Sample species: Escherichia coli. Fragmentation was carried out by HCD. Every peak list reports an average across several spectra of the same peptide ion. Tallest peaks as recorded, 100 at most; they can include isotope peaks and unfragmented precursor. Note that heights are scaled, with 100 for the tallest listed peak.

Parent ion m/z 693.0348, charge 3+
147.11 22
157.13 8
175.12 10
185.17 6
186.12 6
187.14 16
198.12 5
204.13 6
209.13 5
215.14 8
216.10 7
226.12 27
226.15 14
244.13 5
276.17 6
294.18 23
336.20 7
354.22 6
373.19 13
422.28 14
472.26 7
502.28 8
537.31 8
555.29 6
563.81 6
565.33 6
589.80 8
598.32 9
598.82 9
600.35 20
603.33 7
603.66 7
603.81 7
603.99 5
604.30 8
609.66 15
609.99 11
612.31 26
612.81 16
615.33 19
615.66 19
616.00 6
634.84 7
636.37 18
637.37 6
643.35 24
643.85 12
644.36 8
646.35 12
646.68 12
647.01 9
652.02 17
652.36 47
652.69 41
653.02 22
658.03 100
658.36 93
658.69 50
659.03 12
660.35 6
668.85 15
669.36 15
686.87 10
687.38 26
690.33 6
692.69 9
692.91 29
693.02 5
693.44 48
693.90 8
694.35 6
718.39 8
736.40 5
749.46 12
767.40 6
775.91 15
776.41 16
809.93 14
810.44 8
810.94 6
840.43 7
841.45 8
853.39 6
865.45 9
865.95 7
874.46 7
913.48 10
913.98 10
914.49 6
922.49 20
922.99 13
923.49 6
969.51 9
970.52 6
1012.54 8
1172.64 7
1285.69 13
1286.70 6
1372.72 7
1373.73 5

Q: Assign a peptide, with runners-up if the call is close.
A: KPQFVSPGQM[Carbamidomethyl]GNIVDKFK
Posterior probability: 99%

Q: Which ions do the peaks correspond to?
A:
- 687.38: b6
- 294.18: y2
- 147.11: y1
- 600.35: b5
- 636.37: y5
- 669.36: b6-H2O
- 422.28: y3
- 226.15: b2
- 373.19: internal-PQF
- 749.46: y6
- 686.87: y12-H2O++
- 969.51: b9
- 841.45: b8
- 537.31: y4
- 336.20: b3-H2O
- 472.26: internal-PQFV
- 1372.72: y12-H2O
- 767.40: b7-NH3
- 970.52: b9 isotope
- 637.37: y5 isotope
- 276.17: y2-H2O
- 354.22: b3
- 209.13: b2-NH3
- 1373.73: y12-H2O isotope

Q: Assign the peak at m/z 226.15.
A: mz=226.15; ion=b2; description=the first 2 residues (KP), charge 1+

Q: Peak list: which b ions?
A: b2, b3, b5, b6, b8 and b9.

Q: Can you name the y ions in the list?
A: y1, y2, y3, y4, y5 and y6.

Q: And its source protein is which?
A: 2-dehydro-3-deoxyphosphooctonate aldolase (kdsA, P0A715), residues 139 to 156.